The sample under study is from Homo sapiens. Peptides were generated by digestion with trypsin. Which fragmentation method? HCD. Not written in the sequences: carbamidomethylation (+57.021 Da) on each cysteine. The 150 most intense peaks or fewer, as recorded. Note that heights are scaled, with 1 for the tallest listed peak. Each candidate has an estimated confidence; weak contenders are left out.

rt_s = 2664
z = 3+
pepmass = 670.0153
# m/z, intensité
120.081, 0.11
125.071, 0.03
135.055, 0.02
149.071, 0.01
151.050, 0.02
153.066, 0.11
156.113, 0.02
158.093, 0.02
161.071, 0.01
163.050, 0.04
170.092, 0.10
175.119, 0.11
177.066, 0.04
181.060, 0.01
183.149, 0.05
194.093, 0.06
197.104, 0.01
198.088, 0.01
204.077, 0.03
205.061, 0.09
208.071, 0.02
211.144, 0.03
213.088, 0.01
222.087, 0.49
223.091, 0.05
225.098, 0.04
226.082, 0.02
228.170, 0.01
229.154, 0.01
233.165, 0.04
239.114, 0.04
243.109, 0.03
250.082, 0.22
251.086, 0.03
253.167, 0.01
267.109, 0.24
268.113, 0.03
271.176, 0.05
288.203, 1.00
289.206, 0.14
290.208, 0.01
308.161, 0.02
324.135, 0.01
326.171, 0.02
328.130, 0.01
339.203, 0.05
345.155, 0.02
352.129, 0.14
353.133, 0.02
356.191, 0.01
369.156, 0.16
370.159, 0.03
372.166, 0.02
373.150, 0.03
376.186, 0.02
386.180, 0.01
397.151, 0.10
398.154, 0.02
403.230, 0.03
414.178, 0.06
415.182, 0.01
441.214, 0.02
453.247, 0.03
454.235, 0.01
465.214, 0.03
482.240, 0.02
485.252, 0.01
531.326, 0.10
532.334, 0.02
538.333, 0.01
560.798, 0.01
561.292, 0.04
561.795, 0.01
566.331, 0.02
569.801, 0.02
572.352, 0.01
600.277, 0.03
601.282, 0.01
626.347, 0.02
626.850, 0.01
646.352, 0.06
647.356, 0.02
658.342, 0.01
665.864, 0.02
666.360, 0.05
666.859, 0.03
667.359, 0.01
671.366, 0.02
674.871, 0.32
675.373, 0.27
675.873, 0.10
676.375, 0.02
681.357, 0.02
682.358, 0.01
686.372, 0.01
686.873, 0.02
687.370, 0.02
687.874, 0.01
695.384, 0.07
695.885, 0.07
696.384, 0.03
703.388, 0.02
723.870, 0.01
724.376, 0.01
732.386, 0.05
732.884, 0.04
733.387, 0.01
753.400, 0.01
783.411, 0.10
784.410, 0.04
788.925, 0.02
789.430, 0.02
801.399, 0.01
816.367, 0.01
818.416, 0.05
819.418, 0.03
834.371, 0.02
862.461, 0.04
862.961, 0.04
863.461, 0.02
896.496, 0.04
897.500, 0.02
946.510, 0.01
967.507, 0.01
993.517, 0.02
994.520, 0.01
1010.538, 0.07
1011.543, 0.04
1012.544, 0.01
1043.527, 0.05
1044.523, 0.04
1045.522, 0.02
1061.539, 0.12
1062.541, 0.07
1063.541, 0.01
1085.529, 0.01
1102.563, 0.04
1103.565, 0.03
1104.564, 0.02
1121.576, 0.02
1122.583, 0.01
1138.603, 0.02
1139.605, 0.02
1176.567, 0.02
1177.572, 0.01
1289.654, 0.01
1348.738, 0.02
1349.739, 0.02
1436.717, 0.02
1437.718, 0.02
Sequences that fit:
#1 [Acetyl]-QNFIDPLQNLHDKDLR | very strong, 99%
Molecular formula: C88H138N26O28 | Calculated mass: 2007.0174 Da | Intensity explained: 55% | Cleavages seen: 14 of 15 | Source protein: Endophilin-A1 (SH3GL2, Q99962) | Protein's organism: Homo sapiens | Measured neutral mass: 2007.024 Da | Stretches of unproven order: Q1-N2
Peak labels: 288.20 (y2), 674.87 (y11^2), 675.37 (y11^2 13C), 267.11 (b2-H2O), 289.21 (y2 13C), 120.08 (imm F), 175.12 (y1), 531.33 (y4), 675.87 (y11^2 13C2), 783.41 (y6), 1010.54 (y8), 414.18 (b3-H2O), 646.35 (y5), 271.18 (y2-NH3), 666.36 (y11-NH3^2), 732.39 (y12^2), 183.15 (internal PL-CO), 339.20 (internal PLQ), 862.96 (y14^2 13C), 862.46 (y14^2), 1011.54 (y8 13C), 896.50 (y7), 732.88 (y12^2 13C), 784.41 (y6 13C), 561.29 (y9-NH3^2), 666.86 (y11-NH3^2 13C), 403.23 (y3), 268.11 (b2-H2O 13C), 211.14 (internal PL), 243.11 (internal QN), 453.25 (internal PLQN), 566.33 (internal PLQNL), 788.93 (y13^2), 1138.60 (y9), 326.17 (internal IDP), 1121.58 (y9-NH3), 703.39 (internal PLQNLH), 626.35 (y10^2), 863.46 (y14^2 13C2), 993.52 (y8-NH3), 789.43 (y13^2 13C), 158.09 (y1-NH3), 1348.74 (y11), 376.19 (internal FID), 532.33 (y4 13C), 569.80 (y9^2), 676.38 (y11^2 13C3), 897.50 (y7 13C), 1139.61 (y9 13C), 1349.74 (y11 13C), 647.36 (y5 13C), 665.86 (y11-H2O^2), 724.38 (y12-NH3^2 13C), 415.18 (b3-H2O 13C), 1122.58 (y9-NH3 13C), 667.36 (y11-NH3^2 13C2), 994.52 (y8-NH3 13C), 723.87 (y12-NH3^2), 213.09 (internal DP), 1012.54 (y8 13C2), 290.21 (y2 13C2), 356.19 (internal LQN), 733.39 (y12^2 13C2), 561.80 (y9-NH3^2 13C), 560.80 (y9-H2O^2), 626.85 (y10^2 13C)